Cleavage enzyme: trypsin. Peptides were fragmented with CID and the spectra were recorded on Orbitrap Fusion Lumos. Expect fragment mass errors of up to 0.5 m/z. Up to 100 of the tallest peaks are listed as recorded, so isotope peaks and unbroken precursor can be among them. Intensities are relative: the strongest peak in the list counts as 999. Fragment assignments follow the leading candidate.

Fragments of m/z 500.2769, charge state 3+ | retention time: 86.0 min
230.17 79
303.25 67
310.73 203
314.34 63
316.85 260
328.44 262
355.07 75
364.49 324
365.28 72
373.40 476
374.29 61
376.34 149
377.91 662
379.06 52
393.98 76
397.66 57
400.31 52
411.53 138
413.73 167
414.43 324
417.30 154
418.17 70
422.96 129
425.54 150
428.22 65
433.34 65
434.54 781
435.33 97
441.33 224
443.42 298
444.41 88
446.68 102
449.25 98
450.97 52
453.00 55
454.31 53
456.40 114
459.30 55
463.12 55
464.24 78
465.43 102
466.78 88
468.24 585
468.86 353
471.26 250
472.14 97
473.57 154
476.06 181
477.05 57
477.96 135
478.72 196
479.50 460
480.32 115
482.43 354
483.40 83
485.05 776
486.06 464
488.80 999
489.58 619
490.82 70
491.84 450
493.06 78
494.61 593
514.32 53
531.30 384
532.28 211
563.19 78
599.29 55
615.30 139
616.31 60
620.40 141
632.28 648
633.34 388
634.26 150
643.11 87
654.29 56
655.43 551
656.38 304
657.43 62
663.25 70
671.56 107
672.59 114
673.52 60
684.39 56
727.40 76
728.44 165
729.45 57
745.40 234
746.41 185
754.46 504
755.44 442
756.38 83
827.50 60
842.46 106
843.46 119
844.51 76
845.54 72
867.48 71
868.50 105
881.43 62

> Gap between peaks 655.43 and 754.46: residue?
The two peaks differ by 99.03; this matches valine (V), residue mass 99.07.

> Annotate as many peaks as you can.
303.25	y2
316.85	y5^2
373.40	y6^2
377.91	b5^2
417.30	y3
422.96	y7^2
434.54	b6^2
443.42	b2
444.41	b2+i
485.05	b7^2
494.61	parent-H2O^3
514.32	y4-NH3
531.30	y4
615.30	y5-NH3
616.31	y5-NH3+i
632.28	y5
655.43	b4
656.38	b4+i
728.44	y6-NH3
729.45	y6-NH3+i
745.40	y6
754.46	b5
867.48	b6

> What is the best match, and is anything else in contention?
(+229.16)-VNPDVLTNNQR (99%)

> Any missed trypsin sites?
Count: 0.